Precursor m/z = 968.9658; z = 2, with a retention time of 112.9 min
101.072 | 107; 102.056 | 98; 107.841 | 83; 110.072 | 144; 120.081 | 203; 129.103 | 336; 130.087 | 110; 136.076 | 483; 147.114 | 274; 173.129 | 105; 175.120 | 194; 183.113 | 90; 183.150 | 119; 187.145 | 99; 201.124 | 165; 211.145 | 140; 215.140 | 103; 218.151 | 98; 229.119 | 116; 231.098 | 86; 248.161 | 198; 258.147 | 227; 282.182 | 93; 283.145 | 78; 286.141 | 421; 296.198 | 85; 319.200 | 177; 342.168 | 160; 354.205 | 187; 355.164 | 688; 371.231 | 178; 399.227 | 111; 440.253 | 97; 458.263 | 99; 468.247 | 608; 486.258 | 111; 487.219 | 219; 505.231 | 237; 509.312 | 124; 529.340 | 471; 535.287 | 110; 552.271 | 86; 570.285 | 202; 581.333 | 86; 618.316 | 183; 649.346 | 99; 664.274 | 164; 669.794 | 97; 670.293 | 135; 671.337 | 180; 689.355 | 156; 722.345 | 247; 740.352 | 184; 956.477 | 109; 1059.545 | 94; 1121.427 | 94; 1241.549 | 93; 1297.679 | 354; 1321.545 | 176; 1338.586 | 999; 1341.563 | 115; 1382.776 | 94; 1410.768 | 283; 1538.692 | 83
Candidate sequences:
#1 N[Deamidated]GLLSIPSTQFNGC[Carbamidomethyl]NDAK (prob. 90%)
Modifications: deamidation on N1 and carbamidomethylation on C14
Formula: C81H129N23O30S
Theoretical neutral mass: 1935.8996 Da
Intensity explained: 39%
Bond coverage: 7 of 17
From protein: Cysteine desulfurase, mitochondrial (NFS1, P87185)
Residues the ladder does not order: N1-L3, P7-N12, G13-D16
Annotation:
ion	m/z
imm. Q	101.072
imm. F	120.081
y1-H2O	129.103
y1-NH3	130.087
y1	147.114
y2-NH3	201.124
y2	218.151
a3	258.147
b3	286.141
a4	371.231
b4	399.227
a5	458.263
b5-H2O	468.247
b5	486.258
b6-H2O	581.333
y6	664.274
y12++	669.794
y12++ isotope	670.293
y12-NH3	1321.545
y12	1338.586
y14	1538.692

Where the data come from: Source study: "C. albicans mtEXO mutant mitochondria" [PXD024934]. Derived from Candida albicans. Recorded for this sample: material: isolated mitochondria; extract: FASP trypsin digest. The protease here was trypsin. Peptides were fragmented with HCD and the spectra were recorded on LTQ Orbitrap Elite.